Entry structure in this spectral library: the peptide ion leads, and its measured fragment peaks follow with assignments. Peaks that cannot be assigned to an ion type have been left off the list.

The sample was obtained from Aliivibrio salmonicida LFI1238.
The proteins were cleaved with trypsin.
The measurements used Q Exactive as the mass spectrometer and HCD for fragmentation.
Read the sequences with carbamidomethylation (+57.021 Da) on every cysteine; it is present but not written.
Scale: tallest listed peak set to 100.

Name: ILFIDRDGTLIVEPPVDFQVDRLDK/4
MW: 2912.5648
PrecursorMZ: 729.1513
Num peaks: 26
201.123 8 int. ID-CO
213.159 5 int. IV
227.175 24 b2
229.118 8 int. ID
294.181 6 int. PPV
312.155 9 int. PVD
409.208 13 int. PPVD
476.920 7 y12^3+
531.325 9 y4
666.350 12 y11^2+
666.851 13 y11^2+ iso1
705.871 10 y12-H2O^2+
714.877 100 y12^2+
745.422 6 y6
770.396 12 y13-H2O^2+
873.480 6 b7
1003.557 5 a9
1013.540 6 b9-H2O
1020.547 13 y8
1031.552 28 b9
1116.639 7 a10
1135.572 9 y9
1144.636 20 b10
1257.724 7 b11
1331.694 18 y11
1428.748 20 y12
Conf.: 0.99

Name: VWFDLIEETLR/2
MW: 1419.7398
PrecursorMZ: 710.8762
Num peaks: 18
102.055 9 imm E
120.081 100 imm F
159.091 35 imm W
175.119 36 y1
201.123 17 int. DL-CO
215.139 7 int. TL
229.118 20 int. DL
258.160 53 a2
259.092 9 int. EE
286.155 62 b2
376.187 9 int. FDL
389.250 8 y3
518.293 12 y4
647.335 26 y5
760.418 28 y6
873.503 22 y7
988.529 25 y8
1135.599 41 y9
Conf.: 0.99